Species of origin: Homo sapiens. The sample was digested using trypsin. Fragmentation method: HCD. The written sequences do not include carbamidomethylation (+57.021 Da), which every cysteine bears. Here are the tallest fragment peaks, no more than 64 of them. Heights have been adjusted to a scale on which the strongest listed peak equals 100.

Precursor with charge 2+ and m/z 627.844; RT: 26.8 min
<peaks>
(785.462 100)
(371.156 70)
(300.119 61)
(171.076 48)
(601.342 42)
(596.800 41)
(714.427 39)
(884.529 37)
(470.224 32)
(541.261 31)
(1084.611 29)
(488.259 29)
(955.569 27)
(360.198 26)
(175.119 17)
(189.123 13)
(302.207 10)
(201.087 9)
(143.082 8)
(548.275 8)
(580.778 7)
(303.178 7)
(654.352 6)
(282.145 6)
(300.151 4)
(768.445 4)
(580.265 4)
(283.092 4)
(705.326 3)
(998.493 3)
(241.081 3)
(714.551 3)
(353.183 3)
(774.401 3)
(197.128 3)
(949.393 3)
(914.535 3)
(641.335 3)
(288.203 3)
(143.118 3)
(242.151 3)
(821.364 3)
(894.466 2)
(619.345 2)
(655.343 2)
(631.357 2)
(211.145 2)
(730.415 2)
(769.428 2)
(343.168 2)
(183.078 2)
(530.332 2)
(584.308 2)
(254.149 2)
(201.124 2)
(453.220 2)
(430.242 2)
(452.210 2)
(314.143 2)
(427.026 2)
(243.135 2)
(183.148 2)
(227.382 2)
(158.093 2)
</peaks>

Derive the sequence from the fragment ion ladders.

The precursor, m/z 627.844 with charge state 2+, has neutral mass 1253.673 Da.

The y-ion series, read from the C-terminus, with a start of 19.018 (water plus a proton):
y1 175.119: +156.101 = R
y2 303.178: +128.059 = Q
y3 360.198: +57.020 = G
y4 488.259: +128.061 = Q
y5 601.342: +113.083 = L/I
y6 714.427: +113.085 = L/I
y7 785.462: +71.035 = A
y8 884.529: +99.067 = V
y9 955.569: +71.040 = A
y10 1084.611: +129.042 = E
Subtracting the last y ion from MH+: 170.07 = Q with the terminal +42.01

b series read N-terminus first; origin at a proton (1.007):
b1 171.076: +170.069 = Q with the terminal +42.01
b2 300.119: +129.043 = E
b3 371.156: +71.037 = A
b4 470.224: +99.068 = V
b5 541.261: +71.037 = A
b6 654.352: +113.091 = L/I

Match: [+42.0106]-QEAVALLQGQR, calculated mass 1253.673 Da. The ladders do not distinguish L from I.

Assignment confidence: 99%
Explained peaks: 143.082 -> a1; 158.093 -> y1-NH3; 171.076 -> b1; 175.119 -> y1; 183.078 -> EA-H2O internal; 201.087 -> EA internal; 242.151 -> LQ internal; 283.092 -> b2-NH3; 300.119 -> b2; 303.178 -> y2; 360.198 -> y3; 371.156 -> b3; 452.210 -> b4-H2O; 470.224 -> b4; 488.259 -> y4; 541.261 -> b5; 601.342 -> y5; 654.352 -> b6; 714.427 -> y6; 785.462 -> y7; 884.529 -> y8; 955.569 -> y9; 1084.611 -> y10